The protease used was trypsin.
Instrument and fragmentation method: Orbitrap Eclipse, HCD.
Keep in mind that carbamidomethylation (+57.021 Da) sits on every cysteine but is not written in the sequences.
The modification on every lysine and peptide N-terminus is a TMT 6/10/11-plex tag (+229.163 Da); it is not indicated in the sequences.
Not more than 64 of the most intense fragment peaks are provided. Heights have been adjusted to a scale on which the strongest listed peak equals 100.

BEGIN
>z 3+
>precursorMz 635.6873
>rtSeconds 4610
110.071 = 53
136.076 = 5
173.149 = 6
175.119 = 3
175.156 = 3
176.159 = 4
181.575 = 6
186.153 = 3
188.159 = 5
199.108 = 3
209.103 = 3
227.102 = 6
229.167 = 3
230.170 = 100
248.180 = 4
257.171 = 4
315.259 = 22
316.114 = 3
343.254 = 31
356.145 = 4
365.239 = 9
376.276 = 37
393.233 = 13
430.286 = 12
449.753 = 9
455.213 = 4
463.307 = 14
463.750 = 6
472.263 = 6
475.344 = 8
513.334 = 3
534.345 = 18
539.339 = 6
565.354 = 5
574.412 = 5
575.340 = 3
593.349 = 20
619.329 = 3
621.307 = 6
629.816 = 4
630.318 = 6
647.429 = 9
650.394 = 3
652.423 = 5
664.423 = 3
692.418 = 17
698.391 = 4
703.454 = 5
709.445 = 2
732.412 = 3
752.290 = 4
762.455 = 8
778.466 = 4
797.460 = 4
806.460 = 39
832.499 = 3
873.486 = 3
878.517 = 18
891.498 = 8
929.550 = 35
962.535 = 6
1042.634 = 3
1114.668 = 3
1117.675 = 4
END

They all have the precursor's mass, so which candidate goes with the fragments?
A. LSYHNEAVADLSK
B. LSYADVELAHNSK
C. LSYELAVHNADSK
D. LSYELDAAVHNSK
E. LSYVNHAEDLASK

E

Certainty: confident
Ion assignments: imm(H) (110.071) | imm(Y) (136.076) | int. HA (209.103) | whole tag (230.170) | a1 (315.259) | int. AED (316.114) | b1 (343.254) | y1 (376.276) | b2 (430.286) | y2 (463.307) | b6-17(2+) (463.750) | b6(2+) (472.263) | y3 (534.345) | a3 (565.354) | b3-18 (575.340) | b3 (593.349) | b9-17(2+) (621.307) | b9(2+) (629.816) | y4 (647.429) | a4 (664.423) | b4 (692.418) | y5 (762.455) | a5 (778.466) | b5 (806.460) | y6-18 (873.486) | y6 (891.498) | y7 (962.535)